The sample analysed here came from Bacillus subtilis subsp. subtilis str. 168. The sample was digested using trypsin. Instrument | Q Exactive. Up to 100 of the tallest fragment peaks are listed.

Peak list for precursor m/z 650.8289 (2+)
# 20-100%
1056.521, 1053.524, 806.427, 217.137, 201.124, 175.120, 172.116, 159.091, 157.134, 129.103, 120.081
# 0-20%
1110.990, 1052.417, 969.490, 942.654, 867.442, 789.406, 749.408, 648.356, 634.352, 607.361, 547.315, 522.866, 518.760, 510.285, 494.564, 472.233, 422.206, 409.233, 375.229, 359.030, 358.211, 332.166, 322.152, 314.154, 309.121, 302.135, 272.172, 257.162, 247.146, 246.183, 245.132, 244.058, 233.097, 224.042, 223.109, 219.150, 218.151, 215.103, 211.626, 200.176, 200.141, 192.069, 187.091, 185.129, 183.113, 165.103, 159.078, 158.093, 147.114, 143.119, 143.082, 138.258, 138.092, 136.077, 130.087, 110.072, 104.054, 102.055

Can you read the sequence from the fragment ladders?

Converting the precursor at m/z 650.8289 (2+) to neutral mass gives 1299.643 Da.

y series, read from the C-terminus, starting from water plus a proton (19.018):
y1 147.114: +128.096 = K
y2 246.183: +99.069 = V
y3 375.229: +129.046 = E
y5 547.315: +172.086 = maybe A + T; order not shown
y6 648.356: +101.041 = T
y7 749.408: +101.052 = T
y8 806.427: +57.019 = G
y9 969.490: +163.063 = Y
y10 1056.521: +87.031 = S
Remainder from the last y ion to MH+: 244.13 = maybe F + P, or L/I + M; order not shown

Take a proton (1.007) as the start and read the b series from the N-terminus:
b2 245.132: +244.125 = maybe F + P, or L/I + M; order not shown
b3 332.166: +87.034 = S

Partial sequence: [244.125]SYGTT[172.086]EVK.

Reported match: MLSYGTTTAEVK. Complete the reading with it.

The gap of 244.125 is ML, calculated 244.125.
The gap of 172.086 is TA, calculated 172.085.
Its calculated mass is 1299.638 Da, and the precursor gives 1299.643.

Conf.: 0.99
Fragment annotation:
a2 217.137
y10 1056.521
y1-H2O 129.103
y8 806.427
b2 245.132
Imm-M 104.054
y1 147.114
b3 332.166
y1-NH3 130.087
Imm-Y 136.077
y9 969.490
y7 749.408
Imm-E 102.055
y2 246.183
y3 375.229
y8-NH3 789.406
b3-H2O 314.154
TAE internal 302.135
y6 648.356
y5 547.315